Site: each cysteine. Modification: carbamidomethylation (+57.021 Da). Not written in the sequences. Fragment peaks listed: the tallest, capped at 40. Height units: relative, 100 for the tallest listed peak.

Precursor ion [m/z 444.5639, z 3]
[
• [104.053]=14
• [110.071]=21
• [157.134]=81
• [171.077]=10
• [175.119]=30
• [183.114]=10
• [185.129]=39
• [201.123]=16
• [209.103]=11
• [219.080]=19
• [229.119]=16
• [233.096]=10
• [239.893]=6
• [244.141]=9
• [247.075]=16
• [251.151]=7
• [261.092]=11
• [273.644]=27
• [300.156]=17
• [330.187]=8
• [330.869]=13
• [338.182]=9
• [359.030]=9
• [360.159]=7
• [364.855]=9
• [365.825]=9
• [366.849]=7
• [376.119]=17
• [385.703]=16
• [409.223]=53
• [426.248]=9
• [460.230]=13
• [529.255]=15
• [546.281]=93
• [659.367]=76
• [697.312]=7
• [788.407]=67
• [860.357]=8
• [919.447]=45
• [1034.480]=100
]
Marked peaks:
175.12  y1 +R
338.18  y2 +Y
409.22  y3 +A
546.28  y4 +H
273.64  y4(2+)
659.37  y5 +I
330.19  y5(2+)
788.41  y6 +E
919.45  y7 +M
460.23  y7(2+)
1034.48  y8 +D
185.13  b2 +LA
529.26  y4-17
385.70  y6-18(2+)
157.13  a2
201.12  internal LD-28
209.10  internal HA
219.08  internal DM-28
229.12  internal LD
233.10  internal ME-28
247.08  internal DM
251.15  internal IH
261.09  internal ME
300.16  internal ALD
360.16  internal LDM
376.12  internal DME
104.05  imm. M
110.07  imm. H
Peptide: LALDMEIHAYR [secure]
Modifications: none | Elemental formula: C59H94N16O17S | Precursor error: -0.4 ppm | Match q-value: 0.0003 | Protein match: Prelamin-A/C (LMNA, P02545) | Taxon: Homo sapiens | Measured neutral mass: 1330.670 Da

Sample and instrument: The sample under study is from Homo sapiens. Experimental condition: strain: HEK293T; material: cells; treatment: insulin; dose: 100 nM; time: 30 min; extract: anti-FLAG immunoprecipitation. The protein sample was treated with trypsin for digestion. Spectra were acquired on Orbitrap Fusion Lumos. Fragments with a clear isotope pattern were recalculated as singly charged ions.